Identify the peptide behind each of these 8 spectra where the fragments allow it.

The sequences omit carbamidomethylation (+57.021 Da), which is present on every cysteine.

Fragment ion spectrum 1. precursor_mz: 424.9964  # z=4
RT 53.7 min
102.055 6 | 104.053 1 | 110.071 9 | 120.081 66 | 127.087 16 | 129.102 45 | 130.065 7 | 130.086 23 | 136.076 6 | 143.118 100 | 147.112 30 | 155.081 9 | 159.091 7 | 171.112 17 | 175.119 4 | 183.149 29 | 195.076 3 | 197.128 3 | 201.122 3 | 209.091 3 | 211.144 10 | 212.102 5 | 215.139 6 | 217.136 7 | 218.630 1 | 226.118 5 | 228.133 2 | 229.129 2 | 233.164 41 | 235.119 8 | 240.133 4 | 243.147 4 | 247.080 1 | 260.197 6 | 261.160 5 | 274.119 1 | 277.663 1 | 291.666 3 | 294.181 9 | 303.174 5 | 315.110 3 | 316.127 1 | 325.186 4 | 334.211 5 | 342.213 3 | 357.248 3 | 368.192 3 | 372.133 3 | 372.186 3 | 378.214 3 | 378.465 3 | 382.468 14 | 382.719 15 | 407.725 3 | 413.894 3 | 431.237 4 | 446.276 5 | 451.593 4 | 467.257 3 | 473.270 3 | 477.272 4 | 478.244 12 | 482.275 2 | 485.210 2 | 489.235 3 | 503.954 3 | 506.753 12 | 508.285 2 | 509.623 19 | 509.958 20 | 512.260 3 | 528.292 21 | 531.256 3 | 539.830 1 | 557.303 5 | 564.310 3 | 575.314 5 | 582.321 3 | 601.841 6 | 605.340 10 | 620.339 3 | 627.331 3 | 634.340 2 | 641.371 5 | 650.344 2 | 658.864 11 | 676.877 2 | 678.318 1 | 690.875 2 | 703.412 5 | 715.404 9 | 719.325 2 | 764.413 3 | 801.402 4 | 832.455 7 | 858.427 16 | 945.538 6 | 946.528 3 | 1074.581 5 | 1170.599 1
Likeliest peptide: GLPLNKEIEKEWLK
How sure: confident
Calculated monoisotopic mass: 1695.9560 Da
Error: +0.3 ppm
Peak assignments: {"102.06": "E immonium", "129.10": "y1-H2O", "130.09": "y1-NH3", "143.12": "a2", "147.11": "y1", "159.09": "W immonium", "171.11": "b2", "260.20": "y2", "325.19": "PLN internal", "372.19": "NKE internal", "382.47": "y12⁴⁺", "382.72": "y12⁴⁺ isotope", "407.73": "y6-H2O²⁺", "446.28": "y3", "473.27": "y7²⁺", "477.27": "y11³⁺", "509.62": "y12³⁺", "509.96": "y12³⁺ isotope", "557.30": "y4-H2O", "575.31": "y4", "582.32": "PLNKE internal", "601.84": "y9²⁺", "650.34": "y10-NH3²⁺", "658.86": "y10²⁺", "703.41": "y5", "715.40": "y11²⁺", "832.46": "y6", "945.54": "y7", "1074.58": "y8"}

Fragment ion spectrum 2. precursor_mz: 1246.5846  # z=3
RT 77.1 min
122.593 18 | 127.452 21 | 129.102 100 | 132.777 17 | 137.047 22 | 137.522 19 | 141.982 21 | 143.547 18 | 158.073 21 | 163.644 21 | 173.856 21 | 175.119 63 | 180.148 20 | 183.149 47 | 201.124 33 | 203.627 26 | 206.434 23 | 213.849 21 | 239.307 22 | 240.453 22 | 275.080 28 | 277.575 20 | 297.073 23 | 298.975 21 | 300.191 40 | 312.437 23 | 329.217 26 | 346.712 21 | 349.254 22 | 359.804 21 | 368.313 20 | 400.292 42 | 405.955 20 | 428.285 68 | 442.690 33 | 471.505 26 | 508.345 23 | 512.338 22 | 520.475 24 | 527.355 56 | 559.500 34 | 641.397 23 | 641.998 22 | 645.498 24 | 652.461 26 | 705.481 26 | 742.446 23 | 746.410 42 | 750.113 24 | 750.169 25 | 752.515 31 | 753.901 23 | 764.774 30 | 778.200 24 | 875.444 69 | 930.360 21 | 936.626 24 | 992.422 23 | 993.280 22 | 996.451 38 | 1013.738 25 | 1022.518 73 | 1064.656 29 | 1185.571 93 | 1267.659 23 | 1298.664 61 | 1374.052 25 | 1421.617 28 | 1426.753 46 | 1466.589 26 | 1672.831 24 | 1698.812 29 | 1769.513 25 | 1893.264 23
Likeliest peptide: KTVVVNCNPETVSTDFDECDKLYFEELSLER picked at isotope +1
How sure: probable
Calculated monoisotopic mass: 3735.7284 Da
Peak assignments: {"175.12": "y1", "300.19": "TVV internal", "329.22": "b3", "400.29": "a4", "428.29": "b4", "527.36": "b5", "641.40": "b6", "746.41": "y6", "875.44": "y7", "1022.52": "y8", "1185.57": "y9", "1298.66": "y10", "1426.75": "y11"}

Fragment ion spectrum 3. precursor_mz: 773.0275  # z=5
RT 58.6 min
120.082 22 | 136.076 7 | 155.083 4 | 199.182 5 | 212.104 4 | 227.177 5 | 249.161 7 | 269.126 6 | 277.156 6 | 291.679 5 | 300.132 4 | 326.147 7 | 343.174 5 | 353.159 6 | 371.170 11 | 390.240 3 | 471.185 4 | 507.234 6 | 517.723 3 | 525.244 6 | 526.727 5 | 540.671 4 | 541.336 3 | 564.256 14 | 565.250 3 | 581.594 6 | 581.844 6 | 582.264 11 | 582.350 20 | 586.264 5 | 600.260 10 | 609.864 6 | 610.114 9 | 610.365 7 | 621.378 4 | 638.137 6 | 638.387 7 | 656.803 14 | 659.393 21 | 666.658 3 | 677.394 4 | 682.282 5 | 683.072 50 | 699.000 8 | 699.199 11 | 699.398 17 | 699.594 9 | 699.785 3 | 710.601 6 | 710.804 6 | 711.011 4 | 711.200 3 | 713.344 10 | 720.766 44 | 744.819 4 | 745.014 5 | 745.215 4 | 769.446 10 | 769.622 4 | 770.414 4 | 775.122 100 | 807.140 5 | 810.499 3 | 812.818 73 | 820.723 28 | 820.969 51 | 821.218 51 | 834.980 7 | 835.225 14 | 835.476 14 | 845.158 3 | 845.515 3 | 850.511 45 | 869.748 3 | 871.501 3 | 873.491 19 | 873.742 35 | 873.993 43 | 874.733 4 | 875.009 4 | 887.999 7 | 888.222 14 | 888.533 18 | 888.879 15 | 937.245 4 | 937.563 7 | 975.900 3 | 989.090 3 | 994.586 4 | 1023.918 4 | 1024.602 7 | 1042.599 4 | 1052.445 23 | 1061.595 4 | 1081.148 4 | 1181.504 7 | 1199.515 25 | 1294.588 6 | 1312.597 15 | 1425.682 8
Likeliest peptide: AAGGGGPGGPGGSGDFLLIYLANLEAKSRQVAALLPPRGR
How sure: probable
Calculated monoisotopic mass: 3860.0809 Da
Error: +5.2 ppm
Peak assignments: {"120.08": "F immonium", "136.08": "Y immonium", "155.08": "GP internal", "199.18": "LL-CO internal", "212.10": "GGP internal", "227.18": "LL internal", "249.16": "IY-CO internal", "269.13": "GGGP internal", "277.16": "IY internal", "291.68": "y5²⁺", "343.17": "a6", "353.16": "b6-H2O", "371.17": "b6", "390.24": "LIY internal", "471.19": "PGGSGD internal", "507.23": "b8-H2O", "525.24": "b8", "540.67": "y15³⁺", "564.26": "b9-H2O", "582.26": "b9", "582.35": "y5", "621.38": "y17³⁺", "659.39": "y18³⁺", "683.07": "y19³⁺", "720.77": "y20³⁺", "769.62": "parent-NH3⁵⁺", "775.12": "y21³⁺", "810.50": "y15²⁺", "812.82": "y22³⁺", "850.51": "y23³⁺", "994.59": "y27³⁺", "1042.60": "y29³⁺", "1052.45": "b15", "1061.60": "y30³⁺", "1181.50": "b16-H2O", "1199.52": "b16", "1294.59": "b17-H2O", "1312.60": "b17", "1425.68": "b18"}

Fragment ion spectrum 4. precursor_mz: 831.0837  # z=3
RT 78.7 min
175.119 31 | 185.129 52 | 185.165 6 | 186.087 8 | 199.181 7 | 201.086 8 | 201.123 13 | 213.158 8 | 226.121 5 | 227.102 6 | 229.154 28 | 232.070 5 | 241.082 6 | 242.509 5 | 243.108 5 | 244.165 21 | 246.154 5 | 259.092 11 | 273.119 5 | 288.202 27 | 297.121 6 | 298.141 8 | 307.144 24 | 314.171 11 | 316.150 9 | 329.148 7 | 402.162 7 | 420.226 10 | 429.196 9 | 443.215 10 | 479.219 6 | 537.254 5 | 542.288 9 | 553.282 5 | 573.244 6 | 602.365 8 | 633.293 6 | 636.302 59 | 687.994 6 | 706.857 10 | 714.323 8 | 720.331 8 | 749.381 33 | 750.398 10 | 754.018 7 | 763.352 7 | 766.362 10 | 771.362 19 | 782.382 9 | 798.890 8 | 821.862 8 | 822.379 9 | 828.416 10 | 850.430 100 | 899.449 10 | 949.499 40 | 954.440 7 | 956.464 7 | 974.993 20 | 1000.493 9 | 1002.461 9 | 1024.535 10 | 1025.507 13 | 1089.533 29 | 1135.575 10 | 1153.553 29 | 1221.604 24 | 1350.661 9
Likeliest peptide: LAEEVNDKLQESGQVTISELCK picked at isotope +1
How sure: probable
Calculated monoisotopic mass: 2489.2319 Da
Peak assignments: {"185.13": "b2", "186.09": "GQ internal", "201.09": "AE internal", "201.12": "VT internal", "241.08": "EE-H2O internal", "259.09": "EE internal", "273.12": "SGQ internal", "307.14": "y2", "314.17": "b3", "329.15": "VND internal", "402.16": "QESG internal", "420.23": "y3", "429.20": "AEEV internal", "443.22": "b4", "542.29": "b5", "636.30": "y5", "749.38": "y6", "771.36": "b7", "850.43": "y7", "899.45": "b8", "949.50": "y8", "974.99": "y17²⁺", "1024.54": "y18²⁺", "1153.55": "y20²⁺", "1221.60": "y11", "1350.66": "y12"}

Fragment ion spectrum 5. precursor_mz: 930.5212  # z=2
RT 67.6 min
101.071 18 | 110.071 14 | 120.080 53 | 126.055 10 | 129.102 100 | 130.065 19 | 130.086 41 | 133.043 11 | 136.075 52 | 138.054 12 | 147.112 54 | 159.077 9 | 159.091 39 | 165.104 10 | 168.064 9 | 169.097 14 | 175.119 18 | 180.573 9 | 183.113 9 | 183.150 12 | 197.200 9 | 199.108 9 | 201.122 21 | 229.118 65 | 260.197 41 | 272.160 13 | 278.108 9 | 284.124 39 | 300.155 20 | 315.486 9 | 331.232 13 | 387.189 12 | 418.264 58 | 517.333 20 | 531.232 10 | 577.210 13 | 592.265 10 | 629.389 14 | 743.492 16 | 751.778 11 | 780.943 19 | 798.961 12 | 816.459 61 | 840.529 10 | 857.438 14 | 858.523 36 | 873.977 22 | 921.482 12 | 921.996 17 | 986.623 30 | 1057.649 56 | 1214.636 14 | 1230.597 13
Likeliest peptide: IN[+0.9840]ASTDSLAKDLIVSALK
How sure: confident
Calculated monoisotopic mass: 1859.0252 Da
Error: +1.4 ppm
Peak assignments: {"129.10": "y1-H2O", "130.09": "y1-NH3", "147.11": "y1", "159.08": "AS internal", "201.12": "a2", "229.12": "b2", "260.20": "y2", "272.16": "a3", "300.16": "b3", "331.23": "y3", "387.19": "b4", "418.26": "y4", "517.33": "y5", "629.39": "y12²⁺", "743.49": "y7", "780.94": "y15²⁺", "816.46": "y16²⁺", "840.53": "y8-H2O", "858.52": "y8", "873.98": "y17²⁺", "922.00": "parent-NH3²⁺", "986.62": "y9", "1057.65": "y10"}

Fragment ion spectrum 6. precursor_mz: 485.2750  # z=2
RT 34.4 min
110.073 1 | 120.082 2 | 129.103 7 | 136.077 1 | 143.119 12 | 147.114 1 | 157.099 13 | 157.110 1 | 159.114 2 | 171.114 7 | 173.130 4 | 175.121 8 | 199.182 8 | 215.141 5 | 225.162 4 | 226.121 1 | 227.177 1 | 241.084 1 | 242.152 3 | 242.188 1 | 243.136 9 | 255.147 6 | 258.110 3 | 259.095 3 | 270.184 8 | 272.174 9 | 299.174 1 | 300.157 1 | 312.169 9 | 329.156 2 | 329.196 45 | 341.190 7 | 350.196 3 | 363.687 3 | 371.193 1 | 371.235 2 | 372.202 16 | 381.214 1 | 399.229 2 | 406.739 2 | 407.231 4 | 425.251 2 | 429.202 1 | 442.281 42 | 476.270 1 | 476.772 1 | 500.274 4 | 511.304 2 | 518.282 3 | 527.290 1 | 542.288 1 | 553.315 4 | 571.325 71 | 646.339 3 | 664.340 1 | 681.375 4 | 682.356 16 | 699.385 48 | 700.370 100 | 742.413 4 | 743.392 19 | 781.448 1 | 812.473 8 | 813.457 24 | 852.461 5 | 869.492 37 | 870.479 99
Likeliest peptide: VGIQ[+0.9840]ELGPR
How sure: possible
Lower-ranked matches: VGIQELGPR picked at isotope +1 (possible)
Deamidation and a 13C precursor both add about 1 Da.
Peak assignments for the first candidate: {"129.10": "a2", "143.12": "GI-CO internal", "157.10": "b2", "157.11": "y1-H2O", "171.11": "GI internal", "175.12": "y1", "215.14": "IQ[+0.9840]-CO internal", "241.08": "Q[+0.9840]E-H2O internal", "242.19": "a3", "243.14": "IQ[+0.9840] internal", "255.15": "y2-NH3", "259.10": "Q[+0.9840]E internal", "270.18": "b3", "272.17": "y2", "300.16": "GIQ[+0.9840] internal", "312.17": "y3-NH3", "329.20": "y3", "371.24": "a4", "381.21": "b4-H2O", "399.23": "b4", "407.23": "y7²⁺", "425.25": "y4-NH3", "429.20": "GIQ[+0.9840]E internal", "442.28": "y4", "476.27": "parent-H2O²⁺", "476.77": "parent-H2O²⁺ isotope", "553.32": "y5-H2O", "571.33": "y5", "682.36": "y6-H2O", "700.37": "y6", "813.46": "y7", "852.46": "y8-H2O", "870.48": "y8"}

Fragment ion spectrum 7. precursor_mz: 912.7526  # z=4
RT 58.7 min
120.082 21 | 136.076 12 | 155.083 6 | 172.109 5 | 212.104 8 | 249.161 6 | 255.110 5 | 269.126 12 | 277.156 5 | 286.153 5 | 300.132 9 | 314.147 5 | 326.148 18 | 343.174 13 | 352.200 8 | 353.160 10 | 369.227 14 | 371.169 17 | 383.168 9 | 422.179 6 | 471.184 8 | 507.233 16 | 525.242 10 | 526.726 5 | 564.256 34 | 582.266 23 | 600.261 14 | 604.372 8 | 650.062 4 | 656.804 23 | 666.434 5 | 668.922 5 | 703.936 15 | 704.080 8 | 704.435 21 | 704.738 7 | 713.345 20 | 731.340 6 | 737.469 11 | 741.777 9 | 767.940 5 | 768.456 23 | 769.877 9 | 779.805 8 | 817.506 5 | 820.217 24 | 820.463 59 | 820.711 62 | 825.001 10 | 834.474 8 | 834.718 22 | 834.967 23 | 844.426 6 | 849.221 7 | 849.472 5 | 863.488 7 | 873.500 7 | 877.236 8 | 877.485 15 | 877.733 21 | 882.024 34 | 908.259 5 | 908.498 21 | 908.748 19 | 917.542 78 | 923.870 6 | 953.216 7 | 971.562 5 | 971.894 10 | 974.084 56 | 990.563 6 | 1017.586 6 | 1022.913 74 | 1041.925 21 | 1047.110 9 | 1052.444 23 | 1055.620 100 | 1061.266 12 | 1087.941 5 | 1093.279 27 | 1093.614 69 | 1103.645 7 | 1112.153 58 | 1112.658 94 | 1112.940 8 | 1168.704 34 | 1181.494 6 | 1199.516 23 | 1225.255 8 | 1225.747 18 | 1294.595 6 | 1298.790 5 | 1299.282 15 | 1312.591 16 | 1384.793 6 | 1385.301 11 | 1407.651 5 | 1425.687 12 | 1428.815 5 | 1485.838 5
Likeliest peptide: AAGGGGPGGPGGSGDFLLIYLANLEAKSRQVAALLPPR
How sure: confident
Calculated monoisotopic mass: 3646.9584 Da
Error: +6.3 ppm
Peak assignments: {"120.08": "F immonium", "136.08": "Y immonium", "155.08": "GP internal", "172.11": "a3", "212.10": "GGP internal", "249.16": "IY-CO internal", "269.13": "GGGP internal", "277.16": "IY internal", "286.15": "a5", "314.15": "b5", "343.17": "a6", "352.20": "y3-NH3", "353.16": "b6-H2O", "369.23": "y3", "371.17": "b6", "471.18": "PGGSGD internal", "507.23": "b8-H2O", "525.24": "b8", "564.26": "b9-H2O", "582.27": "b9", "604.37": "y11²⁺", "666.43": "y6", "703.94": "y13²⁺", "704.08": "y19³⁺", "704.44": "y13²⁺ isotope", "737.47": "y7", "741.78": "y20³⁺", "768.46": "y14²⁺", "825.00": "y15²⁺", "873.50": "y16-NH3²⁺", "877.24": "y36⁴⁺", "877.49": "y36⁴⁺ isotope", "877.73": "y36⁴⁺ 2nd isotope", "882.02": "y16²⁺", "908.26": "parent-H2O⁴⁺", "908.50": "parent-NH3⁴⁺", "908.75": "parent-NH3⁴⁺ isotope", "917.54": "y17²⁺", "971.56": "y27³⁺", "971.89": "y27³⁺ isotope", "974.08": "y18²⁺", "990.56": "y28³⁺", "1022.91": "y29³⁺", "1041.93": "y30³⁺", "1047.11": "y19-NH3²⁺", "1052.44": "b15", "1055.62": "y19²⁺", "1093.28": "y32³⁺", "1093.61": "y32³⁺ isotope", "1103.65": "y20-NH3²⁺", "1112.15": "y20²⁺", "1112.66": "y20²⁺ isotope", "1168.70": "y21²⁺", "1181.49": "b16-H2O", "1199.52": "b16", "1225.26": "y22²⁺", "1225.75": "y22²⁺ isotope", "1294.60": "b17-H2O", "1298.79": "y23²⁺", "1299.28": "y23²⁺ isotope", "1312.59": "b17", "1384.79": "y25²⁺", "1385.30": "y25²⁺ isotope", "1425.69": "b18"}

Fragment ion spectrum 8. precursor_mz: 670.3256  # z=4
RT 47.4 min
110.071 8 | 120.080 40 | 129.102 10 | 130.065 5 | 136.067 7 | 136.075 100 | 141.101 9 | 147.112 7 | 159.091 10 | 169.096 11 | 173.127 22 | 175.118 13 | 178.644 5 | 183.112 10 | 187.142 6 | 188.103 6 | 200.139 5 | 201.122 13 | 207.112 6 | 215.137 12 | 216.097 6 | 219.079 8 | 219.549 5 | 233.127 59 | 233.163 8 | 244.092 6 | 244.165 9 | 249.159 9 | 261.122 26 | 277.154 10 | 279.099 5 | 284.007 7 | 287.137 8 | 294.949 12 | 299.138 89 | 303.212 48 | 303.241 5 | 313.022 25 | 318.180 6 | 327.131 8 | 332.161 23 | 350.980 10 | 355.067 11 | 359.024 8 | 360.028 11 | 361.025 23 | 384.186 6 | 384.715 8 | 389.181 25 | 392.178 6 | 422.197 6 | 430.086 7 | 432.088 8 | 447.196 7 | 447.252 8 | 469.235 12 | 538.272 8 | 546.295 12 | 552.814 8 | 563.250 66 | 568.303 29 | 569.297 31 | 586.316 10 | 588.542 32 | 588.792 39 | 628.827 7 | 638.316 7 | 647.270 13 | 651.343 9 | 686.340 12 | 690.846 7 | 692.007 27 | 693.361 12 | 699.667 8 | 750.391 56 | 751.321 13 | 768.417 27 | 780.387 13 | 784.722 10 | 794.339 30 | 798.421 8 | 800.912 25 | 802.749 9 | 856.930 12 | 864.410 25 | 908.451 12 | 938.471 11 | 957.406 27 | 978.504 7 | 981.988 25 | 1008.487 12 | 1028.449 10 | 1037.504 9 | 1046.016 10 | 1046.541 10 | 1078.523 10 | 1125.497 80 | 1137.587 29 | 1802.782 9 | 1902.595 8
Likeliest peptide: YYPYQSFQTPQHPSFLFQDKR picked at isotope +1
How sure: probable
Calculated monoisotopic mass: 2676.2761 Da
Peak assignments: {"110.07": "H immonium", "120.08": "F immonium", "136.08": "Y immonium", "175.12": "y1", "299.14": "a2", "303.21": "y2", "327.13": "b2", "389.18": "PYQ internal", "546.30": "y4", "569.30": "y9²⁺", "588.54": "y19⁴⁺", "588.79": "y19⁴⁺ isotope", "628.83": "y10-H2O²⁺", "693.36": "y5", "750.39": "y12²⁺", "800.91": "y13²⁺", "938.47": "y15²⁺", "981.99": "y16²⁺", "1037.50": "y17-NH3²⁺", "1046.02": "y17²⁺", "1137.59": "y9"}

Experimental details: Sampled organism(s): Homo sapiens. The sample was digested using trypsin. Which fragmentation method? HCD.